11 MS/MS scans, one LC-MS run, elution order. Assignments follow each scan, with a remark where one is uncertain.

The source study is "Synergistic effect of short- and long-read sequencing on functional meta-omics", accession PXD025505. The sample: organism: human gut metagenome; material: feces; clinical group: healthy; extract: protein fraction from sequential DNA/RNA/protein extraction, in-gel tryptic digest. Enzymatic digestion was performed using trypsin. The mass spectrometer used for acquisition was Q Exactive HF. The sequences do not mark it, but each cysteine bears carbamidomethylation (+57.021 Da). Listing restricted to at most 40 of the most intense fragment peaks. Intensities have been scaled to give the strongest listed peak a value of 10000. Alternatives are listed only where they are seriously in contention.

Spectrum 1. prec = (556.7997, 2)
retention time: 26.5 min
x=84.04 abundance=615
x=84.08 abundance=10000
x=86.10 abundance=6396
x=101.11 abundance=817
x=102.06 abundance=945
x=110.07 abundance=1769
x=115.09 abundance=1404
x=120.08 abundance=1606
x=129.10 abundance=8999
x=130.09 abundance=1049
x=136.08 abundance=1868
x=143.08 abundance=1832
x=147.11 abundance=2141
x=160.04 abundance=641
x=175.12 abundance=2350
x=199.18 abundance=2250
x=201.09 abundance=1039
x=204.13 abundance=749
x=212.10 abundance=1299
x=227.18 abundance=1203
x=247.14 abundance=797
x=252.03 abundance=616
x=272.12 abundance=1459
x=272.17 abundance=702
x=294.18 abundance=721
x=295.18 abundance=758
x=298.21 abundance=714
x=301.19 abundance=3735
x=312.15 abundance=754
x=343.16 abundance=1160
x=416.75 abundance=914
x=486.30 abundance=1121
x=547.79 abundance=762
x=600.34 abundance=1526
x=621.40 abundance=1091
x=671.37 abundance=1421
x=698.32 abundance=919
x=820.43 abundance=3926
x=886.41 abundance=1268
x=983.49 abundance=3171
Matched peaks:
84.08 imm(K-NH3)
86.10 imm(L/I)
101.11 a1+
136.08 imm(Y)
175.12 y1+
486.30 y4+
600.34 y5+
820.43 y7+
983.49 y8+
ID: KYGYNPITR as its M+1 isotope [very high]
Share of listed intensity explained: 41%

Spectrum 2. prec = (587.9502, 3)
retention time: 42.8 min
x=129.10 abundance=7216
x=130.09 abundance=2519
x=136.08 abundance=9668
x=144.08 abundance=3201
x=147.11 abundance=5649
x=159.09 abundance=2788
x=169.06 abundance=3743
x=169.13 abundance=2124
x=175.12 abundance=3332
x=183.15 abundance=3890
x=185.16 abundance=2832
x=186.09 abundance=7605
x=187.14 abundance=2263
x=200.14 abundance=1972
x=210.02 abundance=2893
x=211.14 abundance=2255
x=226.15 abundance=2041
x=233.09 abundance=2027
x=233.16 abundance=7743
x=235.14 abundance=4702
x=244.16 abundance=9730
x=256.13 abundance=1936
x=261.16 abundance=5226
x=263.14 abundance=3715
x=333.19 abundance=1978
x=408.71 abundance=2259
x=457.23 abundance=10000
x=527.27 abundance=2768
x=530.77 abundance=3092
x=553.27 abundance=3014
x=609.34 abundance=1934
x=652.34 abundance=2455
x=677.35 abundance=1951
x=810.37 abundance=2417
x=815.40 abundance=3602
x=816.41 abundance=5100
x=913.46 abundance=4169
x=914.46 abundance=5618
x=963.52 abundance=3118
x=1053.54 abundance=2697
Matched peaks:
129.10 y1-H2O+
130.09 y1-NH3+
136.08 imm(Y)
147.11 y1+
169.06 b2-NH3+
186.09 b2+
226.15 y2-H2O+
244.16 y2+
527.27 y9++
1053.54 y9+
ID: GQYVMEPSHYEPVPK as its M+1 isotope [high]
Share of listed intensity explained: 34%

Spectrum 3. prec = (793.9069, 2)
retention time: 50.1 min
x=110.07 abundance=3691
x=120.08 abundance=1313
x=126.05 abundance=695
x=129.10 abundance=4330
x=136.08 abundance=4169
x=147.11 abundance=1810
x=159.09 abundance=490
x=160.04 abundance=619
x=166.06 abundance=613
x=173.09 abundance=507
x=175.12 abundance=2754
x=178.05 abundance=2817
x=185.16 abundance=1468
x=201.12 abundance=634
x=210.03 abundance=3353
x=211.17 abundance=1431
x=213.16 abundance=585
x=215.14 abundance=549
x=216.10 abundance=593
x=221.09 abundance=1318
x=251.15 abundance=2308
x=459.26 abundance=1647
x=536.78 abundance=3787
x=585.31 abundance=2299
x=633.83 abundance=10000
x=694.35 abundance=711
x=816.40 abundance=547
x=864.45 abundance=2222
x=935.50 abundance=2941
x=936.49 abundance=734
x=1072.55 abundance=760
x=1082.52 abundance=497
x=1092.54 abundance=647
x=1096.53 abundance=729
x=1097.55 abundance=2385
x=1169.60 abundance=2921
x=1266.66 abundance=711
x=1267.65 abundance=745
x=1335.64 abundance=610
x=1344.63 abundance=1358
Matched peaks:
110.07 imm(H)
136.08 imm(Y)
175.12 y1+
221.09 b2+
536.78 y10++
585.31 y11++
633.83 y12++
694.35 y6+
864.45 y8+
935.50 y9+
1072.55 y10+
1169.60 y11+
1266.66 y12+
1267.65 y12+ isotope
ID: YGVPPHAGLAYGLDR as its M+1 isotope [very high]
Share of listed intensity explained: 54%

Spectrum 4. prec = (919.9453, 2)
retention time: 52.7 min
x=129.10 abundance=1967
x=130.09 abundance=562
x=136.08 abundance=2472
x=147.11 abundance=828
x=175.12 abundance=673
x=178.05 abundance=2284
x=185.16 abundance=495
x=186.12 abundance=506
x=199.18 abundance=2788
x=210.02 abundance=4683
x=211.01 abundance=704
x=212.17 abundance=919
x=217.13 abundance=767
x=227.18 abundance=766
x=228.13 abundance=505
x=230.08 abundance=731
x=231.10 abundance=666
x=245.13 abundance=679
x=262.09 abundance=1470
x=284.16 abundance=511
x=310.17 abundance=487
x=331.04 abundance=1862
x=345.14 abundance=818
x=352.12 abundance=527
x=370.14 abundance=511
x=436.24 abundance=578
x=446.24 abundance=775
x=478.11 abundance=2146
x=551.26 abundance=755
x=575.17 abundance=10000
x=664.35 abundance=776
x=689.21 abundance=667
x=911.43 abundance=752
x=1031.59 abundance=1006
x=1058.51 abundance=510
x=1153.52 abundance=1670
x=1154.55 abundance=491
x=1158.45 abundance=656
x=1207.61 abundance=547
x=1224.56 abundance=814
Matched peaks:
129.10 y1-H2O+
130.09 y1-NH3+
147.11 y1+
199.18 a2+
227.18 b2+
436.24 y4+
551.26 y5+
664.35 y6+
1153.52 y10+
1224.56 y11+
ID: LINDGTATCEVLDTTSK as its M+1 isotope [moderate]; alternatively LIN[Deamidated]DGTATCEVLDTTSK [very low]

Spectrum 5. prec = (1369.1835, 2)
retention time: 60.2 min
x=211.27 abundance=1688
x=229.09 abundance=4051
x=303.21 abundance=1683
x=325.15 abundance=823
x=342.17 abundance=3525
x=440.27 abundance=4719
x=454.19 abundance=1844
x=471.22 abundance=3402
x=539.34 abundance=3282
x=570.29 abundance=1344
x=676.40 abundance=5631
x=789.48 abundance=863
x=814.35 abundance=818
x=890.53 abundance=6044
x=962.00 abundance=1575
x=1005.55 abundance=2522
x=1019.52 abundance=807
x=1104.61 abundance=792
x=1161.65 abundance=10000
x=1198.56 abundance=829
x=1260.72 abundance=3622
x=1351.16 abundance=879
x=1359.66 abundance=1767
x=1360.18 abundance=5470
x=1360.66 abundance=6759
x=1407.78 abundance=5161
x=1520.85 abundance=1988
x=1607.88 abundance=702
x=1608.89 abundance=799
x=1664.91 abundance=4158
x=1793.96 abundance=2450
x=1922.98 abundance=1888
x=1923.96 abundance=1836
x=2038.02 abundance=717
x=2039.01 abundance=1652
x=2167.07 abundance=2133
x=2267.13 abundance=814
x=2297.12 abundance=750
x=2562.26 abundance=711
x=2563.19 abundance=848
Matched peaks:
229.09 b2+
303.21 y2+
325.15 b3-NH3+
342.17 b3+
440.27 y3+
454.19 b4-NH3+
471.22 b4+
539.34 y4+
570.29 b5+
676.40 y5+
789.48 y6+
814.35 b7+
890.53 y7+
962.00 y17++
1005.55 y8+
1019.52 y18++
1104.61 y9+
1161.65 y10+
1260.72 y11+
1359.66 precursor-H2O++
1360.18 precursor-NH3++
1407.78 y12+
1520.85 y13+
1607.88 y14+
1608.89 y14+ isotope
1664.91 y15+
1793.96 y16+
1922.98 y17+
2038.02 y18+
2039.01 y18+ isotope
2167.07 y19+
2297.12 b21+
2562.26 b23+
ID: NNLEVEDEEGSLFVGVDTIHVHKR as its M+1 isotope [very high]
Share of listed intensity explained: 87%

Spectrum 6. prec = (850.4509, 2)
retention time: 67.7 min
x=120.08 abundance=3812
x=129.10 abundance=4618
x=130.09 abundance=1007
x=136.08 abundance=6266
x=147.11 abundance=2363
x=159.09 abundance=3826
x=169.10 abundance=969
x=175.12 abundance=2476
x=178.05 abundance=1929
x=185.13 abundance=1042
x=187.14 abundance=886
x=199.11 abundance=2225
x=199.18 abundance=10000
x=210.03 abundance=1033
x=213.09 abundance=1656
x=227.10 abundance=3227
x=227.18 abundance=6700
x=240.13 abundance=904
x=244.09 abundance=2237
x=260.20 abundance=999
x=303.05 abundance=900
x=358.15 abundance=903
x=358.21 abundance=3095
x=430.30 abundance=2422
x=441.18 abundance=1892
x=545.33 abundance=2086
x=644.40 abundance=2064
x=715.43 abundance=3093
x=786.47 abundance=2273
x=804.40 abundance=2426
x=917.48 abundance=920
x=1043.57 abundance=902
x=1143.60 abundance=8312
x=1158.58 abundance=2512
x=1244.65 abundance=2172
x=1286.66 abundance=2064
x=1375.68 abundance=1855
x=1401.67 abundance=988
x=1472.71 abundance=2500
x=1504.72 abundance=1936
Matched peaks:
129.10 y1-H2O+
130.09 y1-NH3+
147.11 y1+
185.13 int IA
199.18 a2+
227.18 b2+
244.09 int ADG
260.20 y2+
430.30 y4+
545.33 y5+
644.40 y6+
715.43 y7+
786.47 y8+
1043.57 y10+
1158.58 y11+
1286.66 y13+
1401.67 y14+
1472.71 y15+
ID: IIADGADEQAAVDGLIK as its M+1 isotope [very high]
Share of listed intensity explained: 48%

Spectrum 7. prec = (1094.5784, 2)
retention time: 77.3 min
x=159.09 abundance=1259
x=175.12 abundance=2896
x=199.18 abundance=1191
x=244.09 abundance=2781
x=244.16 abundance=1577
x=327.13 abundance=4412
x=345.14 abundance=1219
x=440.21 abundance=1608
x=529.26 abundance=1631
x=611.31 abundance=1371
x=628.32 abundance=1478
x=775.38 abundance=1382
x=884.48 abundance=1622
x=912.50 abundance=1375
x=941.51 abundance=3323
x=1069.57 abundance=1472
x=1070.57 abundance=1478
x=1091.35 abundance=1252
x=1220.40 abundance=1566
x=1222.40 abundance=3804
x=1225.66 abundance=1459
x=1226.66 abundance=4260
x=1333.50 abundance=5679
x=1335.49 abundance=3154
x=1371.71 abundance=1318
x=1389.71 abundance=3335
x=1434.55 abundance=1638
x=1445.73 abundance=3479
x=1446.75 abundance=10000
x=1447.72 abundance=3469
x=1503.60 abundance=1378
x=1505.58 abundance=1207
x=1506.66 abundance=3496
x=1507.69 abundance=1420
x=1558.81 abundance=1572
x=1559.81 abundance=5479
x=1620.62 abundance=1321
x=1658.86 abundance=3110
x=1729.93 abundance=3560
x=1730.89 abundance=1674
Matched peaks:
175.12 y1+
611.31 b6-H2O+
884.48 y8+
912.50 y18-H2O++
941.51 y9+
1069.57 y10+
1070.57 y10+ isotope
1225.66 y12+
1226.66 y12+ isotope
1371.71 y13-NH3+
1445.73 y14+
1558.81 y15+
1559.81 y15+ isotope
ID: DETIAVIGYGVQGPGQSLNLR as its M+1 isotope [moderate]; alternatively DETIAVIGYGVQ[Deamidated]GPGQSLNLR [very low]

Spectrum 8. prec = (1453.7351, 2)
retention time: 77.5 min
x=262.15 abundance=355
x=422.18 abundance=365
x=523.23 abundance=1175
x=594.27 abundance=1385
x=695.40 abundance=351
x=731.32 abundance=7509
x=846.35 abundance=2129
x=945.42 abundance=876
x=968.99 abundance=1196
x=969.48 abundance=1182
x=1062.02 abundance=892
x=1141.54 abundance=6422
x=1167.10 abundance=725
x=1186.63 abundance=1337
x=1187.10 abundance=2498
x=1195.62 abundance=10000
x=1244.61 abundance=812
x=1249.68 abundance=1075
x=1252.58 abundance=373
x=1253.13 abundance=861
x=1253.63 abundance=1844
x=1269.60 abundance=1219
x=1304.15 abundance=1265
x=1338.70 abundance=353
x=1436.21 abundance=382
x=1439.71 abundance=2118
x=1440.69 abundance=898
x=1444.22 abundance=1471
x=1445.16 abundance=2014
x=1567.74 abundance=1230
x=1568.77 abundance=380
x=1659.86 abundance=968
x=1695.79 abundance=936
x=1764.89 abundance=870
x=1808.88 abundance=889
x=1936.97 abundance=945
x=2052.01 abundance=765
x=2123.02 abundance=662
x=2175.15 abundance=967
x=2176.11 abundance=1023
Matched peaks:
262.15 y2+
422.18 y3+
523.23 y4+
594.27 y5+
731.32 y6+
846.35 y7+
945.42 y8+
968.99 y17++
969.48 b9+
1062.02 y19++
1141.54 y10+
1167.10 y21++
1186.63 y22-H2O++
1187.10 y22-NH3++
1195.62 y22++
1244.61 y23-NH3++
1252.58 y11-NH3+
1253.13 y23++
1253.63 y23++ isotope
1269.60 y11+
1338.70 b12+
1439.71 y13+
1444.22 precursor-H2O++
1567.74 y14+
1695.79 y15+
1764.89 b16+
1808.88 y16+
1936.97 y17+
2052.01 y18+
2175.15 b20+
ID: LWTN[Deamidated]GPIADKLQQGLQPVVDHATCSR as its M+1 isotope [high]
Share of listed intensity explained: 86%

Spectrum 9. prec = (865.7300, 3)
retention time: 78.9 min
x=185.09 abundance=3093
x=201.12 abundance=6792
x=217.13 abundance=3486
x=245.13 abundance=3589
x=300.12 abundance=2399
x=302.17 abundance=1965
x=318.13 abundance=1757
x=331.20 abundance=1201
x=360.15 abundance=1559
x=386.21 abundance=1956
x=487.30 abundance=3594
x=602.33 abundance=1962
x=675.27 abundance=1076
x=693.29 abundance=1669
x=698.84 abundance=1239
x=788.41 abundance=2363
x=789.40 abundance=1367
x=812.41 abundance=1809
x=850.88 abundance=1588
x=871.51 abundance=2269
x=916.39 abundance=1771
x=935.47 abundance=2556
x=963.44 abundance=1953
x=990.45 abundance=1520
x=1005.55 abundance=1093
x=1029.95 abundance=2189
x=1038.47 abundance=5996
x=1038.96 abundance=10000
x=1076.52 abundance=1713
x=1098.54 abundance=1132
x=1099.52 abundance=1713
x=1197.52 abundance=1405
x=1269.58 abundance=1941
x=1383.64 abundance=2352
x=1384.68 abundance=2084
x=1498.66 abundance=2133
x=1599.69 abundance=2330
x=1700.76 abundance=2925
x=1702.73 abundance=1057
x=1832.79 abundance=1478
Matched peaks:
185.09 int PS
201.12 b2+
217.13 int PF-CO
245.13 int PF
300.12 int TTD-H2O
302.17 b3+
318.13 int TTD
331.20 y3+
360.15 int DPF
487.30 y4+
602.33 y5+
693.29 int PFMTTD
788.41 y6+
850.88 y14++
916.39 y15++
935.47 y7+
1029.95 y17-NH3++
1038.47 y17++
1038.96 y17++ isotope
1098.54 y8+
1269.58 y10+
1383.64 y11+
1498.66 y12+
1599.69 y13+
1700.76 y14+
ID: SITTDPFMTTDNGNYFWDRPSK as its M+2 isotope [very high]
Share of listed intensity explained: 75%

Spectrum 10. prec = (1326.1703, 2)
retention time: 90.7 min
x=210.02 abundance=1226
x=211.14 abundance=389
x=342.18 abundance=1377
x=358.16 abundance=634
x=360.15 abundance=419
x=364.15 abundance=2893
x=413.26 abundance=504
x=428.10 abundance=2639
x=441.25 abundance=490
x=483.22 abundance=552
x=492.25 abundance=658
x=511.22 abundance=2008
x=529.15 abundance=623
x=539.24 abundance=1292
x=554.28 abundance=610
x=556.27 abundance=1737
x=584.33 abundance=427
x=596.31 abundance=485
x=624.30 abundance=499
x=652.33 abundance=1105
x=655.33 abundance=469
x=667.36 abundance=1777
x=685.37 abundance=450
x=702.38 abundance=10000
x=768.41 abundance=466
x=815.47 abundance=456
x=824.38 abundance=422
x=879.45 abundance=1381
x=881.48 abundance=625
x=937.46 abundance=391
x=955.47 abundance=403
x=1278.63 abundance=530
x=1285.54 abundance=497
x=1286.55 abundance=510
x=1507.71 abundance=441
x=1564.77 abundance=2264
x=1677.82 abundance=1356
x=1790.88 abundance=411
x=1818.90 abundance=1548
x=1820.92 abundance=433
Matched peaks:
539.24 y5+
652.33 y6+
879.45 y8+
955.47 b10-H2O+
1278.63 y13+
1507.71 y16+
1564.77 y17+
1677.82 y18+
1790.88 y19+
ID: ALADTDATTIIGGGDSAAAVNILGYGDK as its M+1 isotope [low]

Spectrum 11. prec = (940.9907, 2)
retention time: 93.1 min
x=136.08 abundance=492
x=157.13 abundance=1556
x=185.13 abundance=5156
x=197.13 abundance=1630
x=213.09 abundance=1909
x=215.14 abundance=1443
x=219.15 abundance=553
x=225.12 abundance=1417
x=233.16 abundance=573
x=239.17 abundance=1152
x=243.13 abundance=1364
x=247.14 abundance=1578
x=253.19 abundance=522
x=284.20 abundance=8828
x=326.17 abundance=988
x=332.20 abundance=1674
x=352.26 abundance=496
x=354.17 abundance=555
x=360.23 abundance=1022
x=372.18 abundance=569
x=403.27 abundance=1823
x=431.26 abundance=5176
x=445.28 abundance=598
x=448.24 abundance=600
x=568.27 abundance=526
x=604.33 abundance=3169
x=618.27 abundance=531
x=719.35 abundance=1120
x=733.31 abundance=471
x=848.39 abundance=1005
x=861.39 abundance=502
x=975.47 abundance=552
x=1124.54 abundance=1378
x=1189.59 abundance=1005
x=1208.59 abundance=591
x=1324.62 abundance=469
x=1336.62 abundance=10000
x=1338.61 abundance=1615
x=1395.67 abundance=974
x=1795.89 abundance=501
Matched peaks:
136.08 imm(Y)
157.13 a2+
185.13 b2+
213.09 int PD
219.15 int VF-CO
247.14 int VF
284.20 b3+
326.17 int IPD
360.23 int LVF
431.26 b4+
448.24 y4+
604.33 y6+
719.35 y7+
733.31 int PDLYED
848.39 y8+
1124.54 y10+
1336.62 y12+
ID: ALVFIPDLYEDGVEATK as its M+1 isotope [very high]
Share of listed intensity explained: 68%